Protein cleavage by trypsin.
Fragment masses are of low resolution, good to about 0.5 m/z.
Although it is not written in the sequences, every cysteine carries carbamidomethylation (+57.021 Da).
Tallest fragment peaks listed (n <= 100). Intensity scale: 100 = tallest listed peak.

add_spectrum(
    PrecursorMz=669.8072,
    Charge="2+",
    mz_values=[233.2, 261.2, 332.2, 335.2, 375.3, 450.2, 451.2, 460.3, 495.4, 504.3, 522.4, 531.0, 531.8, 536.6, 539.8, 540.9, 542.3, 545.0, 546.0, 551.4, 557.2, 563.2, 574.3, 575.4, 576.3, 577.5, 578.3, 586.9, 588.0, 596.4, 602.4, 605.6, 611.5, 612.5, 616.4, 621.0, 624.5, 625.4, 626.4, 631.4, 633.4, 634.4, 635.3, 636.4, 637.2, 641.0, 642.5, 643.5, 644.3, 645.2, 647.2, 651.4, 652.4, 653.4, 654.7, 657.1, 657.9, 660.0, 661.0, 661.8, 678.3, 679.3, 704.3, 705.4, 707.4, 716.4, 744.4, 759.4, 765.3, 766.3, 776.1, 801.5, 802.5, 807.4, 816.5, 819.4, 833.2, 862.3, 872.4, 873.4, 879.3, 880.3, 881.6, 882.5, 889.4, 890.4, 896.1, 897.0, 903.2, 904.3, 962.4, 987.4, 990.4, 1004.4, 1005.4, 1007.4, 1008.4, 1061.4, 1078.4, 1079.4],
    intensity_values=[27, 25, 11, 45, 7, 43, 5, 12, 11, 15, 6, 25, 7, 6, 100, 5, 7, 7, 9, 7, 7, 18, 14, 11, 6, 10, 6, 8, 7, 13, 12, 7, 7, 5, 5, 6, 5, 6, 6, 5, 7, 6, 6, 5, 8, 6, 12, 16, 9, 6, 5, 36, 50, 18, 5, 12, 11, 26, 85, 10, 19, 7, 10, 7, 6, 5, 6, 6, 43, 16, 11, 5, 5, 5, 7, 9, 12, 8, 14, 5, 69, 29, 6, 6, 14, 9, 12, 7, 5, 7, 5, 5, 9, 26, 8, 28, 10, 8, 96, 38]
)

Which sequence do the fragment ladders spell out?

A neutral mass of 1337.600 Da follows from the precursor at m/z 669.8072 with charge 2+.

y series from the C-terminal end, starting value H2O + H+ (19.018):
y2 335.2: +316.2 = a gap, perhaps C(+57.02) + R
y3 450.2: +115.0 = D
y4 563.2: +113.0 = L/I
y5 678.3: +115.1 = D
y6 765.3: +87.0 = S
y7 879.3: +114.0 = N
y8 1007.4: +128.1 = K/Q
y9 1078.4: +71.0 = A
Gap between the last y ion and the whole peptide (MH+): 260.2 = a gap, perhaps E + M, or F + L/I, or L/I + M(+15.99), or P + Y

Take a proton (1.007) as the start and read the b series from the N-terminus:
b2 261.2: +260.2 = a gap, perhaps E + M, or F + L/I, or L/I + M(+15.99), or P + Y
b3 332.2: +71.0 = A
b4 460.3: +128.1 = K/Q
b5 574.3: +114.0 = N
b? 889.4: +315.1 = a gap, perhaps E + W
b? 1004.4: +115.0 = D
MH+ - H2O - last b ion: 316.2 = a gap, perhaps C(+57.02) + R

Combined: [gap 260.2]A(K/Q)NSDLD[gap 316.2]. These steps give only the mass of each gap. L is written for L/I.

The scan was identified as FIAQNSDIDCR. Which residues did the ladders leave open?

FI accounts for the 260.2 gap (calc. 260.152).
C(+57.02)R accounts for the 316.2 gap (calc. 316.132).
The peptide's calculated mass is 1337.603 Da.

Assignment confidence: 99%
Peaks accounted for: 233.2 a2, 261.2 b2, 332.2 b3, 335.2 y2, 450.2 y3, 451.2 y3 iso1, 460.3 b4, 504.3 y8 2+, 539.8 y9 2+, 557.2 b5-NH3, 563.2 y4, 574.3 b5, 596.4 y10 2+, 661.0 precursor-H2O 2+, 678.3 y5, 679.3 y5 iso1, 759.4 b7-NH3, 765.3 y6, 766.3 y6 iso1, 862.3 y7-NH3, 872.4 b8-NH3, 873.4 b8-NH3 iso1, 879.3 y7, 880.3 y7 iso1, 889.4 b8, 890.4 b8 iso1, 987.4 b9-NH3, 990.4 y8-NH3, 1004.4 b9, 1005.4 b9 iso1, 1007.4 y8, 1008.4 y8 iso1, 1061.4 y9-NH3, 1078.4 y9, 1079.4 y9 iso1